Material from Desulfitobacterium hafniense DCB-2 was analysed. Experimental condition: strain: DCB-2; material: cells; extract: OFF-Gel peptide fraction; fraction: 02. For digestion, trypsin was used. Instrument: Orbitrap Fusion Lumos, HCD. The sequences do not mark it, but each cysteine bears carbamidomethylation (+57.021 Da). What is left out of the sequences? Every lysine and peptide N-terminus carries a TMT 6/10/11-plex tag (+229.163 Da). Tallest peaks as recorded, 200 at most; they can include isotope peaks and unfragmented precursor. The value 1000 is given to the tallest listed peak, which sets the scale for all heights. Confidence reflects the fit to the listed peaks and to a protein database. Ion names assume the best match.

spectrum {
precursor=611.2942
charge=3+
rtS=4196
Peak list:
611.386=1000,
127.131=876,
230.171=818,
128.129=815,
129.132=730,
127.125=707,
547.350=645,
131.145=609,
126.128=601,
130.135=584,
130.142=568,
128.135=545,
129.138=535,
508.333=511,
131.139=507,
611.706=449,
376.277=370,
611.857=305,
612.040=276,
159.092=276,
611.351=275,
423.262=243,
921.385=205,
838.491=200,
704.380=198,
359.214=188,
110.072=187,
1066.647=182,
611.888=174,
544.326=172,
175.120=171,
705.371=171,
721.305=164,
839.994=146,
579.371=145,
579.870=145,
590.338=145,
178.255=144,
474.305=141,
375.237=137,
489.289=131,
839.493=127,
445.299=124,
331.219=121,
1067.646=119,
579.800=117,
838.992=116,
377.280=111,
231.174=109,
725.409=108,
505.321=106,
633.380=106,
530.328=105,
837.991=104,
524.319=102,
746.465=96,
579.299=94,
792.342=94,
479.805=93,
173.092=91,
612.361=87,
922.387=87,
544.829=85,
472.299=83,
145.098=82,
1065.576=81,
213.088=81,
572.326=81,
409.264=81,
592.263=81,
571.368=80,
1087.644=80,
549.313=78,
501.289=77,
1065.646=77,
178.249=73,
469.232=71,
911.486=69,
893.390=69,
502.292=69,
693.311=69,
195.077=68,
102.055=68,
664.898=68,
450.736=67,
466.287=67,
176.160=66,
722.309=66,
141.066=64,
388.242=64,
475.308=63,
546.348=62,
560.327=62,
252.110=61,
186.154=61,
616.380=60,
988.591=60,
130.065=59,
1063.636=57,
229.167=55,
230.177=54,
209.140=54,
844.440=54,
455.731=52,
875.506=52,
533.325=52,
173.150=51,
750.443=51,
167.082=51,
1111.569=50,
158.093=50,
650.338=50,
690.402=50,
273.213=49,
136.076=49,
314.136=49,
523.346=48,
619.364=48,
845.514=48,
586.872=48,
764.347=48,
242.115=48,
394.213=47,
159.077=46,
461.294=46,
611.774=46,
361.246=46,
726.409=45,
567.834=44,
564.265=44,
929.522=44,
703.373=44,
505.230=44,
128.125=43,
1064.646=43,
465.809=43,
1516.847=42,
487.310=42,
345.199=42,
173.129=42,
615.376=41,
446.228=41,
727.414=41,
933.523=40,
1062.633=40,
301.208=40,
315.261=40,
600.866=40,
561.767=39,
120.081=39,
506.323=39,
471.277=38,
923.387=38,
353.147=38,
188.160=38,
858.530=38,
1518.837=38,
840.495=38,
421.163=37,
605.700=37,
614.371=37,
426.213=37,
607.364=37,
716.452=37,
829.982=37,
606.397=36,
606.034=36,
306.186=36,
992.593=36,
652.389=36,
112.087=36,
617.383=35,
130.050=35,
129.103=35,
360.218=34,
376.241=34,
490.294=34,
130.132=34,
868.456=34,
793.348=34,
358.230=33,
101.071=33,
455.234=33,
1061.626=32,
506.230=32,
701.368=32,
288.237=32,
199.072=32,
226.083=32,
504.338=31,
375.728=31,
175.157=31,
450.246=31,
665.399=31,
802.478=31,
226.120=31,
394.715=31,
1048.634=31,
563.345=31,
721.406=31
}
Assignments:
ion	m/z
y1 +R	175.120
y3 +SL	375.237
y4 +V	474.305
y5²⁺ +H	306.186
y6 +N	725.409
y7 +W	911.486
y9 +AE	1111.569
b1 +D	345.199
b2 +C	505.230
b3 +S	592.263
b4 +E	721.305
b5 +A	792.342
b6 +E	921.385
y1-NH3	158.093
a3	564.265
a4	693.311
a5	764.347
a6	893.390
imm. E	102.055
imm. H	110.072
imm. R-NH3	112.087
imm. W	159.092
cleaved tag	230.171
tag reporter	126.128
tag reporter	127.125
tag reporter	127.131
tag reporter	128.125
tag reporter	128.129
tag reporter	128.135
tag reporter	129.132
tag reporter	129.138
tag reporter	130.132
tag reporter	130.135
tag reporter	130.142
tag reporter	131.139
tag reporter	131.145
cleaved tag iso1	231.174
y3 iso1	376.241
y4 iso1	475.308
b4 iso1	722.309
y6 iso1	726.409
y6 iso2	727.414
b5 iso1	793.348
b6 iso1	922.387
b6 iso2	923.387
First choice: DCSEAEWNHVSLR
Estimated confidence: firm, 99%
Lower-ranked matches: none
Theoretical neutral mass: 1830.8522 Da; Error: +4.7 ppm; Bond coverage: 11 of 12; Observed mass: 1830.861 Da; Residues the ladder does not order: S11-L12